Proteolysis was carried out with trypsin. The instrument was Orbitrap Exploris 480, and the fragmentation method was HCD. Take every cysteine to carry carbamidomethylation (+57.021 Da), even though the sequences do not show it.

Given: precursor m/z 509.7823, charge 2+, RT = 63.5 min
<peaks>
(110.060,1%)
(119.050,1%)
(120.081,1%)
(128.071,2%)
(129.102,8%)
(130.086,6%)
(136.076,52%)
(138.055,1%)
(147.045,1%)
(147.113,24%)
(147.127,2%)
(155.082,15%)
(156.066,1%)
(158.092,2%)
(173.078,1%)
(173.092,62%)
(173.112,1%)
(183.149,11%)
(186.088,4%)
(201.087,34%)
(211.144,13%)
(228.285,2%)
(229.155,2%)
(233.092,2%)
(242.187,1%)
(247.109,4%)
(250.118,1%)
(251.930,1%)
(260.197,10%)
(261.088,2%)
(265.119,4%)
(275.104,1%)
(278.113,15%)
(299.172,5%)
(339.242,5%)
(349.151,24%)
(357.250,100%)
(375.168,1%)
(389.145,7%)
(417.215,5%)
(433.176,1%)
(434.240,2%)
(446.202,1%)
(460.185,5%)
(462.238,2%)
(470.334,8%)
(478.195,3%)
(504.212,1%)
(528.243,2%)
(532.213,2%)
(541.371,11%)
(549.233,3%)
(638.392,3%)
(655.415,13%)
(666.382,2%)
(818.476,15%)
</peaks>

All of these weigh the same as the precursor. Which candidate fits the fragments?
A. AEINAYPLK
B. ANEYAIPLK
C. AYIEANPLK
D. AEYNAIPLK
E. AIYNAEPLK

D, AEYNAIPLK. For the b and y ions, the match counts are 5 for A, 8 for B, 3 for C, 10 for D and 4 for E.

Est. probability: 0.99
Ion assignments:
ion	m/z
y1-H2O	129.102
y1-NH3	130.086
imm Y	136.076
y1	147.113
int NA-CO	158.092
a2	173.092
int IP-CO	183.149
int NA	186.088
b2	201.087
int IP	211.144
y2-H2O	242.187
int YN-CO	250.118
y2	260.197
int YN	278.113
int NAI	299.172
y3-H2O	339.242
int YNA	349.151
y3	357.250
b4-H2O	460.185
int YNAI	462.238
y4	470.334
b4	478.195
y5	541.371
b5	549.233
y6-NH3	638.392
y6	655.415
y7	818.476